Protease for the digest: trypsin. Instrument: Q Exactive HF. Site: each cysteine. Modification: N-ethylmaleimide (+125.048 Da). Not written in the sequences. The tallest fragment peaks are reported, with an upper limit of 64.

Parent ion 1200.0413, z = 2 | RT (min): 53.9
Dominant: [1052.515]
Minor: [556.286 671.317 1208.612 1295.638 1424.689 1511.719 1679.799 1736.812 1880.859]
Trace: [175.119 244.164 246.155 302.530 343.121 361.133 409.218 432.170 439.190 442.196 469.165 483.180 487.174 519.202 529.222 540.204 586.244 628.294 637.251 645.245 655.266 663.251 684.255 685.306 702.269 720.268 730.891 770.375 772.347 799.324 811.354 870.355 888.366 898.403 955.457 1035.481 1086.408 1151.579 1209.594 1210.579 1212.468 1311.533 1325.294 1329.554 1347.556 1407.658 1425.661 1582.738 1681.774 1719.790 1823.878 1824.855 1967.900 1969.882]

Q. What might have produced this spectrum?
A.
  ASDSASGSGPASESGVPGQVDFYAR (confidence 99%)

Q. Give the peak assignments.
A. y1 at 175.119, y2 at 246.155, b4-H2O at 343.121, b4 at 361.133, y3 at 409.218, b5 at 432.170, b6 at 519.202, int. PASESG at 529.222, y4 at 556.286, b8-H2O at 645.245, b8 at 663.251, y5 at 671.317, b9-H2O at 702.269, b9 at 720.268, y6 at 770.375, b10-H2O at 799.324, b11-H2O at 870.355, b11 at 888.366, y8 at 955.457, y9-NH3 at 1035.481, y9 at 1052.515, y10 at 1151.579, y11 at 1208.612, y12 at 1295.638, b16-H2O at 1329.554, b16 at 1347.556, y13-NH3 at 1407.658, y13 at 1424.689, y14 at 1511.719, y15 at 1582.738, y16 at 1679.799, y17-NH3 at 1719.790, y17 at 1736.812, y18 at 1823.878, y19 at 1880.859, y20 at 1967.900

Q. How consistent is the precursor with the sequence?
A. Calculated m/z: 1200.0409; error: +0.3 ppm.

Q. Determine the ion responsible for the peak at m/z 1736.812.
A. The peak at m/z 1736.812 belongs to y17, i.e. the last 17 residues (GPASESGVPGQVDFYAR), charge 1+.